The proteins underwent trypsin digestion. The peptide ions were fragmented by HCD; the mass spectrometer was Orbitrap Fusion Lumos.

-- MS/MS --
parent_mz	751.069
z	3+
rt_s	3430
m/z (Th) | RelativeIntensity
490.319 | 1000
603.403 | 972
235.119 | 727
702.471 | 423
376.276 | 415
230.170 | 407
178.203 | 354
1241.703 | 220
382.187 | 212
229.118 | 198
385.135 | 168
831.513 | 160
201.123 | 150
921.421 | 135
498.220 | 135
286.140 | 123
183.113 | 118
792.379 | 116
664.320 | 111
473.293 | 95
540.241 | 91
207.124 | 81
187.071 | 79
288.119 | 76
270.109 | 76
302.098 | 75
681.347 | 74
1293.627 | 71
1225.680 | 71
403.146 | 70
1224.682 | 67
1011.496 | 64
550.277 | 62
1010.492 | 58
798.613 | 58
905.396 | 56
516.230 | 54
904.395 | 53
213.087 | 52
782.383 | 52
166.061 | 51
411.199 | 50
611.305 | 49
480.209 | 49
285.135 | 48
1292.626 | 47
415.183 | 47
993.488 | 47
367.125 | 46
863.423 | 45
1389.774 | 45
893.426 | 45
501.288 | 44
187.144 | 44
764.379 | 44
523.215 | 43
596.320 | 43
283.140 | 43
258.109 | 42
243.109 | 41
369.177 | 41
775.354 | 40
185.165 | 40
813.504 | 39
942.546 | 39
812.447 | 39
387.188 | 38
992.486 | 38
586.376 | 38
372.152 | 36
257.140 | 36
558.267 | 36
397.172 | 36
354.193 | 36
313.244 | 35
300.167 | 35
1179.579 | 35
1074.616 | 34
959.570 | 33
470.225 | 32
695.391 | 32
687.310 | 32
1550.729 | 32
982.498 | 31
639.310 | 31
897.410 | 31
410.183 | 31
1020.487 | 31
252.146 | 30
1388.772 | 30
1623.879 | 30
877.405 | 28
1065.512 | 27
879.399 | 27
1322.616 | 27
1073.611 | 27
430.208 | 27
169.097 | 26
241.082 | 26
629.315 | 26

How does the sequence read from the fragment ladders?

Charge 3+ and m/z 751.069 put the neutral mass of the precursor at 2250.185 Da.

We read the y series from the C-terminus, starting from water plus a proton (19.018):
y1 376.276: +357.258 = K(+229.16)
y2 490.319: +114.043 = N
y3 603.403: +113.084 = L/I
y4 702.471: +99.068 = V
y5 831.513: +129.042 = E
y6 959.570: +128.057 = Q
y7 1073.611: +114.041 = N
y9 1241.703: +168.092 = a gap consistent with A + P
y10 1388.772: +147.069 = F
Delta (MH+ - last y): 862.42 = residues not identified by this step

Starting from a proton (1.007), the b series reads from the N-terminus:
b2 229.118: +228.111 = a gap consistent with D + L/I, or E + V, or M + P
b3 286.140: +57.022 = G
b4 415.183: +129.043 = E
b5 516.230: +101.047 = T
b6 629.315: +113.085 = L/I
b8 863.423: +234.108 = a gap consistent with A + Y, or F + S, or H + P
b9 1010.492: +147.069 = F
b ion 1292.626: +282.134 = residues not identified by this step

These steps get as far as [gap 228.111]GETL[gap 234.108]F[gap 168.092]NQEVLNK(+229.16), leaving the gaps open. Leu and Ile weigh the same, so both are written L.

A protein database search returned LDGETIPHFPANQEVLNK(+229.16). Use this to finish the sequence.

The gap of 228.111 is LD, calculated 228.111.
The gap of 234.108 is PH, calculated 234.112.
The gap of 168.092 is PA, calculated 168.090.
Peptide mass: 2250.185 Da (calculated).

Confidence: 99%
Fragment annotation: y1 +K(+229.16) = 376.276; y2 +N = 490.319; y3 +L = 603.403; y4 +V = 702.471; y5 +E = 831.513; y6 +Q = 959.570; y7 +N = 1073.611; y9 +PA = 1241.703; y10 +F = 1388.772; b2 +LD = 229.118; b3 +G = 286.140; b4 +E = 415.183; b5 +T = 516.230; b6 +I = 629.315; b8 +PH = 863.423; b9 +F = 1010.492; b12 +PAN = 1292.626; y2-NH3 = 473.293; y3-NH3 = 586.376; y5-H2O = 813.504; y6-NH3 = 942.546; y9-NH3 = 1224.682; b4-H2O = 397.172; b5-H2O = 498.220; b6-H2O = 611.305; b9-H2O = 992.486; a2 = 201.123; a4 = 387.188; a9 = 982.498; PA internal = 169.097; GE internal = 187.071; PH-CO internal = 207.124; PH internal = 235.119; NQ internal = 243.109; HF-CO internal = 257.140; QE internal = 258.109; GET-H2O internal = 270.109; PAN internal = 283.140; HF internal = 285.135; GET internal = 288.119; DGE internal = 302.098; NQE internal = 372.152; PHF internal = 382.187; DGET internal = 403.146; PANQ internal = 411.199; FPAN internal = 430.208; PANQE internal = 540.241; PHFPA internal = 550.277; PANQEV internal = 639.310; PHFPAN internal = 664.320; cleaved tag = 230.170; b9-H2O 13C = 993.488; b9 13C = 1011.496; y7 13C = 1074.616; y9-NH3 13C = 1225.680; b12 13C = 1293.627; y10 13C = 1389.774